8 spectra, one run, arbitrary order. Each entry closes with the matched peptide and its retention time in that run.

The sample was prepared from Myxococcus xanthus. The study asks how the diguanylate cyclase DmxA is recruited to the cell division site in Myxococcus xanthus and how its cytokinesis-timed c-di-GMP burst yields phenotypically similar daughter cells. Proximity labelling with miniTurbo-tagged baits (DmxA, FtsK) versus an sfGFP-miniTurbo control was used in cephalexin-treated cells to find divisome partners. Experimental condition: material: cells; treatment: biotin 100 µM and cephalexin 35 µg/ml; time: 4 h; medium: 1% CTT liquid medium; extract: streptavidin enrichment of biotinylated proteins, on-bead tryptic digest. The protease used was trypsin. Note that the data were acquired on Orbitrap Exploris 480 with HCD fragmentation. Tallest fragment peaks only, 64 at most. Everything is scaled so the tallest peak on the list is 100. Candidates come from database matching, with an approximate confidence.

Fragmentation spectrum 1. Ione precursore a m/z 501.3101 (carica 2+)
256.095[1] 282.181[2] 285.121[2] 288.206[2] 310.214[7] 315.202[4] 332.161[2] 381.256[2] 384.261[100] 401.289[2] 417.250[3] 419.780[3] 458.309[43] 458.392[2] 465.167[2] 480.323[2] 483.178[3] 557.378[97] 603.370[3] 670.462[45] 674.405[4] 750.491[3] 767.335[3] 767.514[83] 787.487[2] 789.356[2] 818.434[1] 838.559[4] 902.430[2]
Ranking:
* YAPLVGLLR [0.99]
Ions assigned:
ion	m/z
internal APL	282.18
y2	288.21
internal PLV	310.21
b3	332.16
y7++	384.26
y3	401.29
y8++	419.78
y4	458.31
internal PLVGL	480.32
y5	557.38
y6	670.46
y7-NH3	750.49
y7	767.51
y8	838.56
Recorded at 29.8 min

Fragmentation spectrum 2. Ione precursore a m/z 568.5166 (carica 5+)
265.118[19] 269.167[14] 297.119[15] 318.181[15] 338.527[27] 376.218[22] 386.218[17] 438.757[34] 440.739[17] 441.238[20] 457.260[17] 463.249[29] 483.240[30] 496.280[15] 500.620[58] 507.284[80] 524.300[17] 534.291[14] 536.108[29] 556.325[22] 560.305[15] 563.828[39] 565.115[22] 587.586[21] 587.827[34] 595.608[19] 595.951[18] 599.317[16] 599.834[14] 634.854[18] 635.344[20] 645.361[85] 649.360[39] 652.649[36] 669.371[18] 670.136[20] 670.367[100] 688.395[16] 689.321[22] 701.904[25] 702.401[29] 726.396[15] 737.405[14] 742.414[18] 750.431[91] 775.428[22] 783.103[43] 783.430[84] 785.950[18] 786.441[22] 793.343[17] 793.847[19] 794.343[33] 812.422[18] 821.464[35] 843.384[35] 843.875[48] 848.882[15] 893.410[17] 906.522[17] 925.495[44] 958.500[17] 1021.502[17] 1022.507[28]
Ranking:
* YTVKPGPHFGLAAPLYLHFTSPIRR [0.99]
Ions assigned:
ion	m/z
b2	265.12
internal FGL	318.18
y8+++	338.53
y9+++	376.22
y7++	438.76
b8++	440.74
y12+++	500.62
y8++	507.28
y13+++	524.30
y9++	563.83
precursor-NH3^5	565.12
b11++	599.32
b12++	634.85
y10++	645.36
b13++	670.37
y11++	701.90
y11++ isotope	702.40
b7-NH3	726.40
y12++	750.43
b15++	775.43
y21+++	783.10
y13++	785.95
y14++	821.46
y16++	906.52
Recorded at 38.2 min

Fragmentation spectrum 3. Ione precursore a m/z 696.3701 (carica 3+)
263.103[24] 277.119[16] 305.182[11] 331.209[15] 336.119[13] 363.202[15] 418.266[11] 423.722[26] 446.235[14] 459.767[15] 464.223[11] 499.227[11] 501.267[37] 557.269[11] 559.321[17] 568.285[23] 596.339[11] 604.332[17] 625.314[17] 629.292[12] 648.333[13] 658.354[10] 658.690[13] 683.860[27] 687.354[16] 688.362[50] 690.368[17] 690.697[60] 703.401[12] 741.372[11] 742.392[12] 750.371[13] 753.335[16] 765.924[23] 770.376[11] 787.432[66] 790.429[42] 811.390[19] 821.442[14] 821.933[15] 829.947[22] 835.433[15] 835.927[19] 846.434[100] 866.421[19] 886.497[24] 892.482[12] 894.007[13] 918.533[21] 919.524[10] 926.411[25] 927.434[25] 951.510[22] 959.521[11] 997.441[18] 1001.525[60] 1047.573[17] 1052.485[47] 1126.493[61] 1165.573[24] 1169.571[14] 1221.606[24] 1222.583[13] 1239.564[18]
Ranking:
* NADKQGLAELEKSVGELGTK [0.99]
Ions assigned:
ion	m/z
y3	305.18
y4	418.27
y9++	459.77
b9++	464.22
b5	557.27
y17+++	596.34
y6	604.33
y19+++	658.35
y19+++ isotope	658.69
b13-H2O++	683.86
precursor-H2O+++	690.37
precursor-NH3+++	690.70
y7	703.40
b14++	742.39
y15++	765.92
y8	790.43
y16-NH3++	821.44
y16++	829.95
b16++	835.43
b16++ isotope	835.93
y17++	894.01
y9	918.53
y18++	951.51
y10	1047.57
b11	1169.57
Probably mixed in: GLGYDVVEIDVGR, charge 2, m/z 696.36; its peaks: y3 331.21, y4 446.24, y5 559.32, y6 688.36, y7 787.43, y8 886.50, y9 1001.53, y11 1221.61
Recorded at 26.8 min

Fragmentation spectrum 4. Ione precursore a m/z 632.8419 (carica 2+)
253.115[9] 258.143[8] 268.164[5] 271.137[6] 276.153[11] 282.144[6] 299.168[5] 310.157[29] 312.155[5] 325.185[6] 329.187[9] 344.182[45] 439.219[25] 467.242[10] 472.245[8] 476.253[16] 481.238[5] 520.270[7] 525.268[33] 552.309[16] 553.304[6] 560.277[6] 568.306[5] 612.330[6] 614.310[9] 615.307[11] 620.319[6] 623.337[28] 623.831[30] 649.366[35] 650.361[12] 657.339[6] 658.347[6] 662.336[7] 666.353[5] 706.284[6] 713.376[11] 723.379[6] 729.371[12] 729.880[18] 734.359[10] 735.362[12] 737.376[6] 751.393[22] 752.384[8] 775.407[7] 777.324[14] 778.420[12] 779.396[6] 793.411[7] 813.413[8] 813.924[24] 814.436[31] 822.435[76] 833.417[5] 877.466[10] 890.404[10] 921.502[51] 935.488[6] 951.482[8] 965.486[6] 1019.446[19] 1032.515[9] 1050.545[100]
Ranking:
* TLEVAQALYEK [0.99]
Ions assigned:
ion	m/z
y2-H2O	258.14
y2	276.15
b3	344.18
y3	439.22
internal QALY	476.25
y4	552.31
y5	623.34
precursor-H2O++	623.83
b7	713.38
y6-NH3	734.36
y6	751.39
y7	822.44
y8	921.50
y9	1050.55
Recorded at 22.4 min

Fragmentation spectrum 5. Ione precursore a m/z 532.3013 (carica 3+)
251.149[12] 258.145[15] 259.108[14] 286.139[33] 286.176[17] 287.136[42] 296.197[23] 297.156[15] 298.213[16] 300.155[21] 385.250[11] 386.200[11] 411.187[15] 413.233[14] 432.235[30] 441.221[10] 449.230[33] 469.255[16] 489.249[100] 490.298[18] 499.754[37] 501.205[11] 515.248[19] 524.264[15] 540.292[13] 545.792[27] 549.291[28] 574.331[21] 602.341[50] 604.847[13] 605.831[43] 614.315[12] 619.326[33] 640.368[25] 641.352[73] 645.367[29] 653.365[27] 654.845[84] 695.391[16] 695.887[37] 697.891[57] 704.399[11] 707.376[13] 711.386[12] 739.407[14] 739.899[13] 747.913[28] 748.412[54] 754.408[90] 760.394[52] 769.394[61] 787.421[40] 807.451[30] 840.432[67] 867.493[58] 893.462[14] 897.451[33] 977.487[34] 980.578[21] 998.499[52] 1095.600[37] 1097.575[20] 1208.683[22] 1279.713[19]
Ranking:
* VTLALVTHDAGGLTAR [0.99]
Ions assigned:
ion	m/z
internal TLA	286.18
b3-H2O	296.20
internal LAL	298.21
y9++	449.23
y10++	499.75
y11++	549.29
y6	574.33
y12++	605.83
y13++	641.35
y7	645.37
y14++	697.89
y15-H2O++	739.41
y15-NH3++	739.90
y15++	748.41
y8	760.39
y9	897.45
y10	998.50
y11	1097.58
Recorded at 23.9 min

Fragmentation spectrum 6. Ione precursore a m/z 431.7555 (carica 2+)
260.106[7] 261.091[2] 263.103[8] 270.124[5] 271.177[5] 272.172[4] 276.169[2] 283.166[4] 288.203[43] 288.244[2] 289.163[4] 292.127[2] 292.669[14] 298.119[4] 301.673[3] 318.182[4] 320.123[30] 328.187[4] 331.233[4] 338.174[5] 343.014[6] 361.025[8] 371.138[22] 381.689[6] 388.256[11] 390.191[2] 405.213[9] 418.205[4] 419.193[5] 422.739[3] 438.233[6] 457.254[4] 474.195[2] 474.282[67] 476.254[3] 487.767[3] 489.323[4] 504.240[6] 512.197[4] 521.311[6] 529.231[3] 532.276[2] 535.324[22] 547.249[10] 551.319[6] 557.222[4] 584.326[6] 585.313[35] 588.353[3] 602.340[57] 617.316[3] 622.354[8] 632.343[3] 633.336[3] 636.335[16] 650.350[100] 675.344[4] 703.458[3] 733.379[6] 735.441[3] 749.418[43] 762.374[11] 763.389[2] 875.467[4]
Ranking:
* LVDFGIAK [0.95]
Ions assigned:
ion	m/z
internal FGI	318.18
internal DFG	320.12
b3	328.19
y3	331.23
y4	388.26
internal VDFG	419.19
b5	532.28
y5	535.32
y6-H2O	632.34
y6	650.35
y7	749.42
Probably mixed in: FKAQIYVLSKEEGGR, charge 4, m/z 431.99; its peaks: b2 276.17, y3 289.16, y4 418.21, y5 547.25, b5 588.35, y6 675.34, y7 762.37
Recorded at 21.3 min

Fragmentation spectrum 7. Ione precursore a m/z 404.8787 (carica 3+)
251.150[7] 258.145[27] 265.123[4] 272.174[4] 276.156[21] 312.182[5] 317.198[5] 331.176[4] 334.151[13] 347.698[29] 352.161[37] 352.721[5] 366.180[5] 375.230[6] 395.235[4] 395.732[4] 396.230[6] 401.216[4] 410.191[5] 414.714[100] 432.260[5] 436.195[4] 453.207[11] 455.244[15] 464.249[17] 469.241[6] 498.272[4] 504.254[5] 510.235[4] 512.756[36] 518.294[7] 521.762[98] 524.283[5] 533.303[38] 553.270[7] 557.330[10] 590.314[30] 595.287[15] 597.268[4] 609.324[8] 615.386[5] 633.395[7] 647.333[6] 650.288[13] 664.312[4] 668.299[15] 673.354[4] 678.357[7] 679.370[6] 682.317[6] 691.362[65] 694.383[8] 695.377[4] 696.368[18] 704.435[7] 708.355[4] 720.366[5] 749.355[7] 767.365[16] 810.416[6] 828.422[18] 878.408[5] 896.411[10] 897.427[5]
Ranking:
* GIDVHTGSAVEK [0.99]
Ions assigned:
ion	m/z
a3	258.15
y2	276.16
internal DVH	352.16
y8++	414.71
internal DVHT	453.21
y9-H2O++	455.24
y9++	464.25
b10++	469.24
b5-H2O	504.25
y10-H2O++	512.76
y10++	521.76
y6	590.31
y7-H2O	673.35
y7	691.36
b8-H2O	749.36
b8	767.37
y8-H2O	810.42
y8	828.42
Recorded at 11.1 min

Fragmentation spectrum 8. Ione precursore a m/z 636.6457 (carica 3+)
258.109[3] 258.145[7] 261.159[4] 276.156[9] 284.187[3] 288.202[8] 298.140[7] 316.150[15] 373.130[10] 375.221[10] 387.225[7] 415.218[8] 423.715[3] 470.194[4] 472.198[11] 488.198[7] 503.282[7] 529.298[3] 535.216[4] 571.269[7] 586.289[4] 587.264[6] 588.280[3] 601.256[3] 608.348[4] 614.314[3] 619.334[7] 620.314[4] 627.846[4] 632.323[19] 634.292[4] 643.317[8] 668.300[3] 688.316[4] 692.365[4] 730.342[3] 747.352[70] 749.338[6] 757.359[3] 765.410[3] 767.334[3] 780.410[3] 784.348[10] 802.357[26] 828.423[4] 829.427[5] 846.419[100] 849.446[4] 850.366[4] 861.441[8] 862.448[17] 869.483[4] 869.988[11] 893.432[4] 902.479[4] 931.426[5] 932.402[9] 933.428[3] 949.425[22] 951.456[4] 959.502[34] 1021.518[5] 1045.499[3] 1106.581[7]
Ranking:
* VTDVGDTNFLVDEQVEK [0.99]
Ions assigned:
ion	m/z
internal EQ	258.11
y2-H2O	258.15
internal FL	261.16
y2	276.16
b3-H2O	298.14
b3	316.15
y3	375.22
a4	387.23
b4	415.22
y7++	423.72
y4	503.28
b6	587.26
y5-H2O	614.31
y5	632.32
b7	688.32
y6	747.35
b8-H2O	784.35
b8	802.36
y7	846.42
b9-NH3	932.40
b9	949.43
y8	959.50
y9	1106.58
Recorded at 23.9 min